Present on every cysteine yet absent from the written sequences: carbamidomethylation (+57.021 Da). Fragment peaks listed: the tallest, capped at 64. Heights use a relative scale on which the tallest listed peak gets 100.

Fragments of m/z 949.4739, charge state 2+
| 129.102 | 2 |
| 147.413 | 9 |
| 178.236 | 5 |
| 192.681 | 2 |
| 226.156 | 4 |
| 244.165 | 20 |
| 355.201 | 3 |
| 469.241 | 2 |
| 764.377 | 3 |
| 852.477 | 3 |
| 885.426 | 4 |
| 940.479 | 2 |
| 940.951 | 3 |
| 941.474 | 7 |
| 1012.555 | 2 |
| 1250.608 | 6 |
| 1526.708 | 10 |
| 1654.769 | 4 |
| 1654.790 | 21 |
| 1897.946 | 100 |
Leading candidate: KPQDNLRPEGDFEQPK
Est. probability: 0.90
PTMs: none | Chemical formula: C82H128N24O28 | Precursor mass error: +0.1 ppm | Explained intensity: 85% | Cleavages seen: 7 of 15
Peak identities:
ion	m/z
y1-H2O	129.10
b2	226.16
y2	244.17
y3-NH3	355.20
b4	469.24
b7	852.48
y15++	885.43
precursor-H2O++	940.48
precursor-NH3++	940.95
b11	1250.61
b13	1526.71
b14	1654.79
precursor	1897.95

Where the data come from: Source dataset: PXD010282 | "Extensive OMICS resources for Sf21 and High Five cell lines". Organisms in this study: Spodoptera frugiperda and Trichoplusia ni. Conditions of this sample: strain: High Five; material: cells; extract: tryptic peptides, high pH reversed-phase prefractionated; method: MaxQuant Andromeda peak list, HCD FTMS. Proteins were digested with trypsin. Note that fragments of known charge are reported as if singly charged.